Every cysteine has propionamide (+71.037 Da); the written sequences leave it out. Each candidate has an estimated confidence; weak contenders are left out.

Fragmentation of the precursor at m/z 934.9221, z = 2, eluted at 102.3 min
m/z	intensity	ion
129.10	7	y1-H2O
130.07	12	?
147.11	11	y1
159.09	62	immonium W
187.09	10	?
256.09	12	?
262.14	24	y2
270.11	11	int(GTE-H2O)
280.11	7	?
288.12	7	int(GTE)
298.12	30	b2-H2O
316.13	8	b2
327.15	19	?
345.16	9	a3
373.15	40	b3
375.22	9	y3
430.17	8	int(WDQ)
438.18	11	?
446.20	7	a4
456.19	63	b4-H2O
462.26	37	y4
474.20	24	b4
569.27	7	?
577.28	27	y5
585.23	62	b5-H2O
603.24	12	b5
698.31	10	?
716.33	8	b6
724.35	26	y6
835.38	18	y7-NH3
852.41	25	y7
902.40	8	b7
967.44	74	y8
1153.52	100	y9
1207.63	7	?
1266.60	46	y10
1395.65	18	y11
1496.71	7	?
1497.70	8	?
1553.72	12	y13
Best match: [+42.0106]-SWGTELWDQFDSLDK
Reliability: 99%
Lower-ranked matches: none
PTMs: acetylation on the N-terminus; Formula: C85H117N19O29; Theoretical neutral mass: 1867.8265 Da; Error: +1.7 ppm; Share of listed intensity explained: 88%; Backbone bonds with an ion: 13 of 14; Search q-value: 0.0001; Protein match: Formin-binding protein 1-like (FNBP1L, Q5T0N5); Location: 2-16; Organism: Homo sapiens; Measured neutral mass: 1867.830 Da; Stretches of unproven order: S1-W2

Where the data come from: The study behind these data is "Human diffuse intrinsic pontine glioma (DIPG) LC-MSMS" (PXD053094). Sample: Homo sapiens. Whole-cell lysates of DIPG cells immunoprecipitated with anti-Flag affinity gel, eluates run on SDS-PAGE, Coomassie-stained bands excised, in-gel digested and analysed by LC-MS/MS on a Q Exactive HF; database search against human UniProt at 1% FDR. The sample: material: anti-Flag immunoprecipitate from whole-cell lysate; extract: Flag affinity pull-down, SDS-PAGE gel bands. The proteins had been digested by trypsin. The instrument in this experiment was Q Exactive HF; ions were fragmented by HCD.